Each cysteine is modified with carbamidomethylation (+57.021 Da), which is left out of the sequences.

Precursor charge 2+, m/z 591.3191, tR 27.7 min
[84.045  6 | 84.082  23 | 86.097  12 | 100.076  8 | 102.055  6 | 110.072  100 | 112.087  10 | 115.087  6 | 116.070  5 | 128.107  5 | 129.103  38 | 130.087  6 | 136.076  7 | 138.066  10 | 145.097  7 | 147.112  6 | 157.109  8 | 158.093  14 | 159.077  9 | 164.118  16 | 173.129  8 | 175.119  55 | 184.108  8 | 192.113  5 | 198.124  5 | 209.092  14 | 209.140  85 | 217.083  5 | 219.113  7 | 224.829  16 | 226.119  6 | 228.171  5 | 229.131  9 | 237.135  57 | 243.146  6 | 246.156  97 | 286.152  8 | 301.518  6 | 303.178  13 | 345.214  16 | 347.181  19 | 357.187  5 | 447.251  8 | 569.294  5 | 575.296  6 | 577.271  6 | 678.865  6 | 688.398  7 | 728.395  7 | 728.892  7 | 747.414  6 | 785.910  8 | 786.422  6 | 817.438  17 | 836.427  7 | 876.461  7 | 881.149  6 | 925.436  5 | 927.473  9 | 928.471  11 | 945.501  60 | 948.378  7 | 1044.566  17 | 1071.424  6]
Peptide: HVQETLIDAR (near certain)
Mods: none | Cleavages seen: 6 of 9 | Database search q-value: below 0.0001 | Precursor neutral mass: 1180.624 Da | Stretches of unproven order: T5-D8
Fragment assignments:
E-H2O immonium 84.045
L/I immonium 86.097
E immonium 102.055
H immonium 110.072
R-NH3 immonium 112.087
y1-H2O 157.109
y1-NH3 158.093
y1 175.119
a2 209.140
y2-NH3 229.131
b2 237.135
y2 246.156
b3-H2O 347.181
b5-H2O 577.271
y6 688.398
y7 817.438
y8-NH3 928.471
y8 945.501
y9 1044.566

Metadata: Taxon: Streptomyces peucetius subsp. caesius. Protein cleavage by trypsin. Instrument: Q Exactive HF; fragmentation: HCD.